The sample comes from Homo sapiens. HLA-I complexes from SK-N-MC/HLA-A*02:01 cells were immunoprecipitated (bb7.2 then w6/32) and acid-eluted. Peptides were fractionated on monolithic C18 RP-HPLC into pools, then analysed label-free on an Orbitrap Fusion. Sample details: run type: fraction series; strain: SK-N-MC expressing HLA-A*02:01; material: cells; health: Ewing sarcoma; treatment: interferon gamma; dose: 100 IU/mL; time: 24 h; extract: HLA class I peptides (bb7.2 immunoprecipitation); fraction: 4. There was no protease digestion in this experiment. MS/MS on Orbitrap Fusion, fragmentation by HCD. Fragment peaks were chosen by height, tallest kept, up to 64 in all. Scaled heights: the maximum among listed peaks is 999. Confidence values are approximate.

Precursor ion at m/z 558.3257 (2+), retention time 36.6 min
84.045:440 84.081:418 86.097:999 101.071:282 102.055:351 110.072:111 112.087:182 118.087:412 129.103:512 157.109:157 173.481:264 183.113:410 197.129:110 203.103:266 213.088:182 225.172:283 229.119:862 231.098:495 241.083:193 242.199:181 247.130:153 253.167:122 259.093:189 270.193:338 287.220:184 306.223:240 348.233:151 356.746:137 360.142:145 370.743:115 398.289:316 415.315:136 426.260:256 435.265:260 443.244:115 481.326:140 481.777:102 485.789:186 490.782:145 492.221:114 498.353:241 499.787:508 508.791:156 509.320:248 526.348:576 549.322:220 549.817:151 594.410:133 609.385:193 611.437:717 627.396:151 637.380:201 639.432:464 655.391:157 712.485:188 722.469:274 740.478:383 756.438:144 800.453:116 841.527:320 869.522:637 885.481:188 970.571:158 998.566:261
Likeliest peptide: RIKQITEEV
Conf.: 99%
Modifications: none; Formula: C48H86N14O16; Calculated mass: 1114.6346 Da; Precursor error: +2.0 ppm; Cleavages seen: 7 of 8; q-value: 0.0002; Source protein: Mitofusin-2 (MFN2, O95140); Organism: Homo sapiens; Observed mass: 1114.637 Da
Peak labels: 118.087 = y1, 247.130 = y2, 270.193 = b2, 398.289 = b3, 526.348 = b4, 639.432 = b5, 740.478 = b6, 370.743 = b6^2, 869.522 = b7, 435.265 = b7^2, 998.566 = b8, 499.787 = b8^2, 229.119 = y2-H2O, 253.167 = b2-NH3, 509.320 = b4-NH3, 722.469 = b6-H2O, 426.260 = b7-H2O^2, 490.782 = b8-H2O^2, 242.199 = a2, 498.353 = a4, 611.437 = a5, 712.485 = a6, 841.527 = a7, 970.571 = a8, 549.322 = p-H2O^2, 549.817 = p-NH3^2, 203.103 = TE-CO internal, 213.088 = TE-H2O internal, 231.098 = TE internal, 241.083 = EE-H2O internal, 259.093 = EE internal, 360.142 = TEE internal, 84.045 = immonium E-H2O, 84.081 = immonium K-NH3, 86.097 = immonium L/I, 101.071 = immonium Q, 102.055 = immonium E, 112.087 = immonium R-NH3